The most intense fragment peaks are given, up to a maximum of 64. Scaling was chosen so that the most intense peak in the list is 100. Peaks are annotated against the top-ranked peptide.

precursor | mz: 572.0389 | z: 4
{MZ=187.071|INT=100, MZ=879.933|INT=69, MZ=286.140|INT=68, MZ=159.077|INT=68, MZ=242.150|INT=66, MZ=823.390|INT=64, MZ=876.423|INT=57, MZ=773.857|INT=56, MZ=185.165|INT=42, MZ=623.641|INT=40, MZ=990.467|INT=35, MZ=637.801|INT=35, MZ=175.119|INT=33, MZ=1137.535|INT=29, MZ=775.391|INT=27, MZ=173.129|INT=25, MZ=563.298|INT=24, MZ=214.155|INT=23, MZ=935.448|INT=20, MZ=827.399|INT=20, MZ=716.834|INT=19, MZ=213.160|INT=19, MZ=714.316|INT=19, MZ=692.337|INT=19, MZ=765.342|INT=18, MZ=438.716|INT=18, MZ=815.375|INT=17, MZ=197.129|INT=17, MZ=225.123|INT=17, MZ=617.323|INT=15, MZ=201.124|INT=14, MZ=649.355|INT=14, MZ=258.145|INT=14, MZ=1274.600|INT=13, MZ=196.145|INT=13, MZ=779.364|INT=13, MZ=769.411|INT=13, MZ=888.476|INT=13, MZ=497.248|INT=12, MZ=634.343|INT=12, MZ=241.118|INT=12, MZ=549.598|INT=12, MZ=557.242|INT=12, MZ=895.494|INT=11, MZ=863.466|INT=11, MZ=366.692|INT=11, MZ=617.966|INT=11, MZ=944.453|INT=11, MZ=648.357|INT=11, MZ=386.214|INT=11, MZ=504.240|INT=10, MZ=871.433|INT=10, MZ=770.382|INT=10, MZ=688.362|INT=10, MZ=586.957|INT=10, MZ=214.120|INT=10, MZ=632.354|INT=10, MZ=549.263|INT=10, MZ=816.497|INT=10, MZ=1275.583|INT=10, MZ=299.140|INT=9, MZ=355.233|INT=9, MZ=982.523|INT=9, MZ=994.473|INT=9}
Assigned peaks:
159.077	a2
175.119	y1
185.165	int VL-28
187.071	b2
213.160	int VL
214.120	int VN
214.155	int LQ-28
242.150	int LQ
258.145	a3
286.140	b3
355.233	int LQI
438.716	y7(2+)
549.263	y14(3+)
549.598	y14(3+) M+1
563.298	y4
586.957	y15(3+)
637.801	y10(2+)
692.337	y5
716.834	y12(2+)
765.342	y13-17(2+)
773.857	y13(2+)
779.364	y6
823.390	y14(2+)
876.423	y7
879.933	y15(2+)
935.448	y16-17(2+)
990.467	y8
1137.535	y9
1274.600	y10
First choice: DAVLQIVNSAHFNPSEMKER (confidence 99%)
PTMs: none | Formula: C98H157N29O32S | Calculated monoisotopic mass: 2284.1270 Da | Bond coverage: 14 of 19 | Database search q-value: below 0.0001 | Source protein: Uncharacterized protein (NEMVEDRAFT_v1g247874, A7SX05) | Residues: 25-44 | Species: Nematostella vectensis | Order not fixed by the main ion series: D1-A2, L4-Q5, S9-A10, M17-E19

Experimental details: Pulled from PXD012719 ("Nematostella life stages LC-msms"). Derived from Nematostella vectensis. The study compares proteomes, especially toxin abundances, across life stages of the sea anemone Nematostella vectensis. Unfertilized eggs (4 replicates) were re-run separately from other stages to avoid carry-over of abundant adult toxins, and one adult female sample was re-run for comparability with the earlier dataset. Digestion of the proteins employed trypsin. Spectra were acquired by HCD fragmentation; the instrument was Q Exactive.